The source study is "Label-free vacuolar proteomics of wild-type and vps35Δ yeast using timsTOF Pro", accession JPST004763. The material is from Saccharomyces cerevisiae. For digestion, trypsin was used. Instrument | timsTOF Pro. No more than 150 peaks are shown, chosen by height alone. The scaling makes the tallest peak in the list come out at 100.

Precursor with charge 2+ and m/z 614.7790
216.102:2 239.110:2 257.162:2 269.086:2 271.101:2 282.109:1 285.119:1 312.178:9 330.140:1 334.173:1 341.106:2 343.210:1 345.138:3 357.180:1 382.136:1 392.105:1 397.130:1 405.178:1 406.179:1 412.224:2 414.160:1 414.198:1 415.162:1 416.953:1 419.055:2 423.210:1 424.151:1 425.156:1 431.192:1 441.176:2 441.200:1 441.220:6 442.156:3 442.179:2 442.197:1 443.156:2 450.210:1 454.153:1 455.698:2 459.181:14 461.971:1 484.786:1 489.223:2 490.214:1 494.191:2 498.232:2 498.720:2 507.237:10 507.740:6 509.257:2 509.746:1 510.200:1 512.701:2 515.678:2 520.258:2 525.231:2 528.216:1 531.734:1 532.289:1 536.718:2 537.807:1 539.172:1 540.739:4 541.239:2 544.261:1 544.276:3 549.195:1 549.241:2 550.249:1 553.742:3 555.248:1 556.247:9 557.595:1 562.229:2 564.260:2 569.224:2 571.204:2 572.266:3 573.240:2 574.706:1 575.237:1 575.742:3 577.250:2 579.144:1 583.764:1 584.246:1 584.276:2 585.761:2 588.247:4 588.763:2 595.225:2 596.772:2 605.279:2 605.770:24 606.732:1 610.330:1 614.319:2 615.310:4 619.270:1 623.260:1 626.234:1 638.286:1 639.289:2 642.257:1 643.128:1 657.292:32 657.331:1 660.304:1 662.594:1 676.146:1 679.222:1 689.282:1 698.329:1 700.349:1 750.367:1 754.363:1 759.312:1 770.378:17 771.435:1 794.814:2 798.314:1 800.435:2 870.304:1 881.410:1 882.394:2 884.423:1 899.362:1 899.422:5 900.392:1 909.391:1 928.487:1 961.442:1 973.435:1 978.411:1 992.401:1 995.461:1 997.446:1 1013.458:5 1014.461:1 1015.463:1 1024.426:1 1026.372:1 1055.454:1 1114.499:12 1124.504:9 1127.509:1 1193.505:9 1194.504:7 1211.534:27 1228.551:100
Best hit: NTNELTDEHR (prob. 0.99)
Error: -3.7 ppm | Intensity explained: 57% | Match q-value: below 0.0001 | Protein: Regulatory protein PHO2 (PHO2, P07269) | Residues: 548-557 | Residues the ladder does not order: H9-R10
Fragment assignments: y2 = 312.178; y3 = 441.220; y4 = 556.247; y5 = 657.292; y6 = 770.378; y7 = 899.422; y7 2+ = 450.210; y8 = 1013.458; y8 2+ = 507.237; y9 = 1114.499; b2 = 216.102; b3 = 330.140; b4 = 459.181; b5 = 572.266; y3-H2O = 423.210; y5-H2O = 639.289; y7-H2O = 881.410; y7-NH3 = 882.394; y8-H2O = 995.461; y8-H2O 2+ = 498.232; y8-NH3 2+ = 498.720; y9-NH3 2+ = 549.241; b4-H2O = 441.176; b4-NH3 = 442.156; b5-NH3 = 555.248; b8-H2O = 899.362; a5 = 544.276; parent-H2O 2+ = 605.770; parent = 1228.551; internal TNE = 345.138; internal DEH = 382.136; b4-NH3 M+1 = 443.156; y8 2+ M+1 = 507.740; y8 M+1 = 1014.461; y8 M+2 = 1015.463